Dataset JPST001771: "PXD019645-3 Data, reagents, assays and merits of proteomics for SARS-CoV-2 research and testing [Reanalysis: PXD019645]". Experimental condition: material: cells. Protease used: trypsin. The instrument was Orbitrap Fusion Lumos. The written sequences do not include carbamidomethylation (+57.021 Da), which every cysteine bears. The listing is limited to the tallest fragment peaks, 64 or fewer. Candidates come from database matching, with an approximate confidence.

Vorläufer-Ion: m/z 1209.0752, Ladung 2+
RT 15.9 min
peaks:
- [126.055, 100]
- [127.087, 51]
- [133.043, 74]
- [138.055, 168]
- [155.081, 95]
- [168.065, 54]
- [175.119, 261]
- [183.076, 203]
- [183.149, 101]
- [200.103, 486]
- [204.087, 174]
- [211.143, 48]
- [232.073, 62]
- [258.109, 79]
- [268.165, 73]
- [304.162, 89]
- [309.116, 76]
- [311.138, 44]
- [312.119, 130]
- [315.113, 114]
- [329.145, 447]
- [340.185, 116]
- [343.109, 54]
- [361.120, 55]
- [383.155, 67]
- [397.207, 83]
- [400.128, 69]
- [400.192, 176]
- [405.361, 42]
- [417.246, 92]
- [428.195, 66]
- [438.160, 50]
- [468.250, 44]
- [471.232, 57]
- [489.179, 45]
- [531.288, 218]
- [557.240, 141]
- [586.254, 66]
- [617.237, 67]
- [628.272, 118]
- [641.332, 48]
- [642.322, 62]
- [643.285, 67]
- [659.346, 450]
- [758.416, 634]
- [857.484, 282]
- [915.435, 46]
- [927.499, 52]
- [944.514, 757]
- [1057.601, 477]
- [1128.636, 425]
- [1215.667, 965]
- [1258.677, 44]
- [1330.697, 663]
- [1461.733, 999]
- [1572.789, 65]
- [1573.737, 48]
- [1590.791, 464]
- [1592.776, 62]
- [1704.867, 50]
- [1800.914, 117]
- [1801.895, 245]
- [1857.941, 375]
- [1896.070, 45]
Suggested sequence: AQEACGPLEMDSALSVVQNLER - 0.99
Modifications: only the fixed ones; Elemental formula: C99H165N29O37S2; Mass error: -0.2 ppm; Share of listed intensity explained: 84%; Bond coverage: 18 of 21; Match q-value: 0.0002; Neutral mass: 2416.136 Da
Annotated peaks: int(GP-CO) at 127.087, immonium C(cam) at 133.043, int(GP) at 155.081, y_1 at 175.119, b_2-NH3 at 183.076, int(PL-CO) at 183.149, b_2 at 200.103, int(PL) at 211.143, int(AC) at 232.073, int(QE) at 258.109, int(GPL) at 268.165, y_2 at 304.162, b_3-H2O at 311.138, b_3-NH3 at 312.119, int(CGP) at 315.113, b_3 at 329.145, int(PLE) at 340.185, int(EAC-H2O) at 343.109, int(EAC) at 361.120, b_4-NH3 at 383.155, int(GPLE) at 397.207, y_3 at 417.246, int(CGPL) at 428.195, int(QEAC) at 489.179, y_4 at 531.288, int(PLEMD) at 586.254, b_6 at 617.237, y_5-H2O at 641.332, y_5-NH3 at 642.322, y_5 at 659.346, y_6 at 758.416, y_7 at 857.484, y_8-NH3 at 927.499, y_8 at 944.514, y_9 at 1057.601, y_10 at 1128.636, y_11 at 1215.667, y_12 at 1330.697, y_13 at 1461.733, y_14-NH3 at 1573.737, y_14 at 1590.791, y_16 at 1800.914, y_17 at 1857.941